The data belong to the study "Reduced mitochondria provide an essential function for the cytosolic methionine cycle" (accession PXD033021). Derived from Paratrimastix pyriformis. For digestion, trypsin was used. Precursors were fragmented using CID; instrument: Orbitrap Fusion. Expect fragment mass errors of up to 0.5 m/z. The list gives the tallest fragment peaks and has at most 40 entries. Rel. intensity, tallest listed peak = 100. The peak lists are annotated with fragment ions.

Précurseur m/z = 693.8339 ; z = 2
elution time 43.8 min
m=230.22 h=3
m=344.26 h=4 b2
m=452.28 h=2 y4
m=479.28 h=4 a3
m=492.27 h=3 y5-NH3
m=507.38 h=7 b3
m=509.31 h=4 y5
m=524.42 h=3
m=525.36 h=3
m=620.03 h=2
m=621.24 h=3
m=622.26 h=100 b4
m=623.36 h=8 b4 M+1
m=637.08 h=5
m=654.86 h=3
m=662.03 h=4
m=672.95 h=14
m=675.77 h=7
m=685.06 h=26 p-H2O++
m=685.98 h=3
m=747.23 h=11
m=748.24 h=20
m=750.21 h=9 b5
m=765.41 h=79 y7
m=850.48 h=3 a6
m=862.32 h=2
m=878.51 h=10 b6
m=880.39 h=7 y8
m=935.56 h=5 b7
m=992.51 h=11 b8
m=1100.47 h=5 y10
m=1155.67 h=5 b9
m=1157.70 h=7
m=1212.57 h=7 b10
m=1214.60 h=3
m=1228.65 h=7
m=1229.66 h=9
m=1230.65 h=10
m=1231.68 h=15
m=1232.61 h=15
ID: [TMT6plex]-GGYDQQGGYGR
Confidence in the match: 99%
Next best: nothing close
Mods: a TMT 6/10/11-plex tag on the N-terminus
Monoisotopic mass: 1385.6527 Da
Precursor error: +0.4 ppm
Cleavages seen: 10 of 10
From protein: 5'-3' exoribonuclease 2 (PAPYR_5818, A0ABQ8UNX3)
Protein's organism: Paratrimastix pyriformis
Measured neutral mass: 1385.653 Da